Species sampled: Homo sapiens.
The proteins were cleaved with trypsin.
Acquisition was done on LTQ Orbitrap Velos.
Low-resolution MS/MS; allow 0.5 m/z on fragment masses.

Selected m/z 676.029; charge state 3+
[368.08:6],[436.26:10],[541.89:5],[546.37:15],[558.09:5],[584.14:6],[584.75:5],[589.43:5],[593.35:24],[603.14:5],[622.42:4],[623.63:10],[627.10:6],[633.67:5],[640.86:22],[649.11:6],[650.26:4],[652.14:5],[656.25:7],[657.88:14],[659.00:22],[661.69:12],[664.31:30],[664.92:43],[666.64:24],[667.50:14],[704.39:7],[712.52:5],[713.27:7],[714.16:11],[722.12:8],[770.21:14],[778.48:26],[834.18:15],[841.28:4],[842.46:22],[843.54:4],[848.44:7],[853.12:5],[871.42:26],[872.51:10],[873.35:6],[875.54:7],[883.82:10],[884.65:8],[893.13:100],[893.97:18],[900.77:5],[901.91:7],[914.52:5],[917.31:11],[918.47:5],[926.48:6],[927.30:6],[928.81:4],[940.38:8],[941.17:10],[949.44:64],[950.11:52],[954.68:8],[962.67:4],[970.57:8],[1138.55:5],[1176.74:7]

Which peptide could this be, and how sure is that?
KLTQIQESQVTSHNKER (prob. 0.99)

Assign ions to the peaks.
y4 = 546.37; y6 = 770.21; y7 = 871.42; y7 2+ = 436.26; y8 = 970.57; y10 2+ = 593.35; y11 2+ = 657.88; y12 2+ = 722.12; y13 2+ = 778.48; y14 2+ = 842.46; y15 2+ = 893.13; y16 2+ = 949.44; b6 = 712.52; b16 2+ = 926.48; y7 13C = 872.51

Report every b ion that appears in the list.
b6 and b16.